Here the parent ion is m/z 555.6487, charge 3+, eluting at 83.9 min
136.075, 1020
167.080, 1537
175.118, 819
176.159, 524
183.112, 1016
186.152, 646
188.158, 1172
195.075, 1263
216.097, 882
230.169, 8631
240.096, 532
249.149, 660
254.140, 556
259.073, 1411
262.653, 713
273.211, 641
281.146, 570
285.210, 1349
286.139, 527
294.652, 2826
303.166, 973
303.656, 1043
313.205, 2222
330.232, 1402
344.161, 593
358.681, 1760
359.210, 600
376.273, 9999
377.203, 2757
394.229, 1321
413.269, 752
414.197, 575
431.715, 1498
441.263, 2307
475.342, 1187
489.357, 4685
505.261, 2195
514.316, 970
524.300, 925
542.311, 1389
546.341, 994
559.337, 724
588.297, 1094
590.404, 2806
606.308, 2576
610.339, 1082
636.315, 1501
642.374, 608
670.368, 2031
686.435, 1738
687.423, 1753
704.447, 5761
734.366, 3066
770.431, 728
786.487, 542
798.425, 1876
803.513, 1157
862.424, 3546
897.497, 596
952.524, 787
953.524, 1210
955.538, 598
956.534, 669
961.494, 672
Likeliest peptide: [+229.1629]-M[+15.9949]QTQQVNTLK[+229.1629] [confident]
Theoretical neutral mass: 1663.9333 Da
Precursor mass error: -5.4 ppm
Matched intensity: 59%
Bonds covered: 9 of 9
Measured neutral mass: 1663.924 Da
Residues whose order the peaks leave open: none
Ion assignments: y1 376.273, y2 489.357, y3 590.404, y4 704.447, y5 803.513, b1 377.203, b2 505.261, b3 606.308, b4 734.366, b5 862.424, b6 961.494, y4-18 686.435, y4-17 687.423, y5-17 786.487, b2-64 441.263, b3-64 542.311, b3-18 588.297, b4-64 670.368, b5-64 798.425, b6-64 897.497, internal-NT 216.097, whole tag 230.169

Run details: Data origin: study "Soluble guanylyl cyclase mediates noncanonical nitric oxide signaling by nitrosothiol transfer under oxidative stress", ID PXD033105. The study's record names Mus musculus and Rattus norvegicus. The protein sample was treated with trypsin for digestion. Run on Q Exactive HF.